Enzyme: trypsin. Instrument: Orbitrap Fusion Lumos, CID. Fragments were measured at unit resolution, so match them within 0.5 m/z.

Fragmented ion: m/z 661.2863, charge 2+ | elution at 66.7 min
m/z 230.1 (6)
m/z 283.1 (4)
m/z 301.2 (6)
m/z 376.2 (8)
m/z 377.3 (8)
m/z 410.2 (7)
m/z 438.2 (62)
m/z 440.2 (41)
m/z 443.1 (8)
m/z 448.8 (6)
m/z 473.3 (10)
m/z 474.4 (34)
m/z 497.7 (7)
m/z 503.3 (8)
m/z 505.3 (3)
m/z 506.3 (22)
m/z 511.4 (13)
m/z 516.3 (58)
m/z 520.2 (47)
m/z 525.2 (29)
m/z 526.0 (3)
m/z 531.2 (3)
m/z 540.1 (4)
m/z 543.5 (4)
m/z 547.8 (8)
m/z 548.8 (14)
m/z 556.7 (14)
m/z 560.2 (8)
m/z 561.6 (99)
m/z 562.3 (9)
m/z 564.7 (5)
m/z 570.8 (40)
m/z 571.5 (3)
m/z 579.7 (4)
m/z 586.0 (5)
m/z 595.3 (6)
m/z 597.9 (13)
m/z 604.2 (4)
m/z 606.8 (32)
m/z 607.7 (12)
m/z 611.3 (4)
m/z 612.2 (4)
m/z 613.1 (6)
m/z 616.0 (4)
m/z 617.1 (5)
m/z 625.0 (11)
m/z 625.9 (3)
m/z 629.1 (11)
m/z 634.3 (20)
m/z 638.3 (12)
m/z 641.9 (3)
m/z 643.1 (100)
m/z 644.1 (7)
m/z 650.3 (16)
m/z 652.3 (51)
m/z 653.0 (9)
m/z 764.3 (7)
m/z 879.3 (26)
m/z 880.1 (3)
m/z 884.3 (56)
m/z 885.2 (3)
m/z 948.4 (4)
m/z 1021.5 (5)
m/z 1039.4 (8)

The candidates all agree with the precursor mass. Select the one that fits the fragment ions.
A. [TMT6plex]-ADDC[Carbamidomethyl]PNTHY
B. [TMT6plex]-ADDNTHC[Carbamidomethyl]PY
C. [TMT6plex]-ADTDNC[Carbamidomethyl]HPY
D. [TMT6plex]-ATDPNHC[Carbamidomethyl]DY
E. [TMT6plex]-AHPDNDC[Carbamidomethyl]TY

The answer is [TMT6plex]-AHPDNDC[Carbamidomethyl]TY, option E. Matched ions (b and y): 5 for A, 5 for B, 4 for C, 4 for D and 14 for E.

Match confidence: firm
Annotation: b2 at 438.2, y7 at 884.3, prec-18(2+) at 652.3, b7(2+) at 520.2, b6(2+) at 440.2, b8(2+) at 570.8, b6 at 879.3, b4 at 650.3, y8(2+) or b7-18(2+) at 511.4, b7 at 1039.4, y3 at 443.1, a2 at 410.2, b5 at 764.3, b1 at 301.2, y4-18 at 540.1, y2 at 283.1, y7 isotope at 885.2